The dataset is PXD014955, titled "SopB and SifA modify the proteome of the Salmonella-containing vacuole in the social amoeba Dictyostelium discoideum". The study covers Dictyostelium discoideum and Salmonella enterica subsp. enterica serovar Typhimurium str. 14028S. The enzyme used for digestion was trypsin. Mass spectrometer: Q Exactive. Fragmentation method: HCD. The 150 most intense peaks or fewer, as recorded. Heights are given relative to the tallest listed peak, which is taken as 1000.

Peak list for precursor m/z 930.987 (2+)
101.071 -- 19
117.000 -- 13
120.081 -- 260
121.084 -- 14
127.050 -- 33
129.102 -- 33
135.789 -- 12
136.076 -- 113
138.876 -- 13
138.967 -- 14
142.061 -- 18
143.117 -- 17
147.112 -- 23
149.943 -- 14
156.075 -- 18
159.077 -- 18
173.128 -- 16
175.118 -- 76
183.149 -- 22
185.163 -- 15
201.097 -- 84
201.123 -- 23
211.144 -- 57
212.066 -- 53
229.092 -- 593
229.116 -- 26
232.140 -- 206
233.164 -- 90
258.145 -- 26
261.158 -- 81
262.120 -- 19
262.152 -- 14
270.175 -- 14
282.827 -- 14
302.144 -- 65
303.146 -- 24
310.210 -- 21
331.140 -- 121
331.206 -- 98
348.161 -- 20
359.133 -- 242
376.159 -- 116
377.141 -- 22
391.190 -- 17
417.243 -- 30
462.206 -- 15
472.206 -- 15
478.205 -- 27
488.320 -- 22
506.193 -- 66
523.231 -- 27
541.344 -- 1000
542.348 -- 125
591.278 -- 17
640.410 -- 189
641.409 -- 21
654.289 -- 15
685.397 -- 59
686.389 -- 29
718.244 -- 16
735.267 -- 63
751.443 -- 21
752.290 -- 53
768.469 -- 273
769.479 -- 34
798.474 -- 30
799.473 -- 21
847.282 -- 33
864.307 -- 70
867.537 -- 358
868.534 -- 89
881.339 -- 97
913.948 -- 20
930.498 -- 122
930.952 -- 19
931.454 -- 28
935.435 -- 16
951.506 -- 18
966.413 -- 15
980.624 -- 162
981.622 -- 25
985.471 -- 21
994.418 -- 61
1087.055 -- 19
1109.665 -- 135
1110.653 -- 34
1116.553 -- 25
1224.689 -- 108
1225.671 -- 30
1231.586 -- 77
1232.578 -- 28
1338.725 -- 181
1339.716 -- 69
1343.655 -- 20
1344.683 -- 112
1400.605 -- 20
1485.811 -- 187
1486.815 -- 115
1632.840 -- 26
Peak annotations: y1 at 175.118 | y2 at 232.140 | y3 at 331.206 | y5 at 541.344 | y6 at 640.410 | y7 at 768.469 | y8 at 867.537 | y9 at 980.624 | y10 at 1109.665 | y11 at 1224.689 | y12 at 1338.725 | y13 at 1485.811 | b2 at 229.092 | b3 at 376.159 | b4 at 523.231 | b6 at 752.290 | b7 at 881.339 | b8 at 994.418 | y7-NH3 at 751.443 | b2-NH3 at 212.066 | b3-NH3 at 359.133 | b6-NH3 at 735.267 | b7-NH3 at 864.307 | a2 at 201.097 | a3 at 348.161 | internal PI-CO at 183.149 | internal PI at 211.144 | internal VPI at 310.210 | internal FND at 377.141 | Imm-Q at 101.071 | Imm-F at 120.081 | Imm-F iso1 at 121.084 | y5 iso1 at 542.348 | y6 iso1 at 641.409 | y7 iso1 at 769.479 | y8 iso1 at 868.534 | y9 iso1 at 981.622 | y13 iso1 at 1486.815
Best candidate: [Carbamidomethyl]-NGFFNDEIVQVPIVGR
Match probability: 55%
Close rivals: other, 45%
Measured neutral mass: 1859.959 Da